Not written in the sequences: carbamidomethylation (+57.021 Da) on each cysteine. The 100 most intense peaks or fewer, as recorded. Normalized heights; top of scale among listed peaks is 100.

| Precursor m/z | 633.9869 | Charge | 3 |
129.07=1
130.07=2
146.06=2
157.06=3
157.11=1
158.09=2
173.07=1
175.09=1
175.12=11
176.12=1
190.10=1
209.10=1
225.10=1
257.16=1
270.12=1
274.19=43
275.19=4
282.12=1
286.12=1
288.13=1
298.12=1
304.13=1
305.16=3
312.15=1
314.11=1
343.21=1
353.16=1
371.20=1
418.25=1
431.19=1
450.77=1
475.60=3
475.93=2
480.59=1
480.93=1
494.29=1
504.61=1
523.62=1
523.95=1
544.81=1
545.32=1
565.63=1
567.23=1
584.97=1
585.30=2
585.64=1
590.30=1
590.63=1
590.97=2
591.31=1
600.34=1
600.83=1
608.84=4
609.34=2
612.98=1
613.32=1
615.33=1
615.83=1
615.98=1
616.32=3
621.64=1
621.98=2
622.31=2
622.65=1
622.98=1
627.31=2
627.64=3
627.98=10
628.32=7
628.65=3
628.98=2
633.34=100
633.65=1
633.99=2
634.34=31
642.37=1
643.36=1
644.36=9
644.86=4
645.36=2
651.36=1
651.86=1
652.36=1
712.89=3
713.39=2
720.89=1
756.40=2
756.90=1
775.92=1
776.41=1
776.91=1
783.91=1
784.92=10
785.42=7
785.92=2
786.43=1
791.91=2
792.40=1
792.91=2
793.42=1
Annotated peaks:
175.12 → y1+
450.77 → y7++
494.29 → y8++
544.81 → y9++
608.84 → y10++
644.36 → y11++
712.89 → y12++
756.40 → y13++
504.61 → y13+++
784.92 → y14++
523.62 → y14+++
590.97 → y15+++
157.11 → y1-H2O+
158.09 → y1-NH3+
642.37 → y5-NH3+
775.92 → y14-H2O++
776.41 → y14-NH3++
314.11 → b2-H2O+
298.12 → b5-H2O++
304.13 → a2+
627.98 → precursor-H2O+++
633.99 → precursor+++
282.12 → GSH internal
353.16 → GSHA internal
176.12 → y1+ 13C
523.95 → y14+++ 13C
545.32 → y9++ 13C
609.34 → y10++ 13C
628.32 → precursor-H2O+++ 13C
628.65 → precursor-H2O+++ 13C2
628.98 → precursor-H2O+++ 13C3
644.86 → y11++ 13C
645.36 → y11++ 13C2
713.39 → y12++ 13C
756.90 → y13++ 13C
776.91 → y14-NH3++ 13C
785.42 → y14++ 13C
785.92 → y14++ 13C2
Peptide candidates:
1. EW(ox)GSHAQTSQIQSIRR (0.70)
Neutral mass: 1898.939 Da

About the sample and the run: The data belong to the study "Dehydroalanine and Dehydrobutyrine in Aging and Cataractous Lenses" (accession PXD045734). Material from Homo sapiens was analysed. The protease here was trypsin. Spectra were acquired by HCD fragmentation; the instrument was Q Exactive.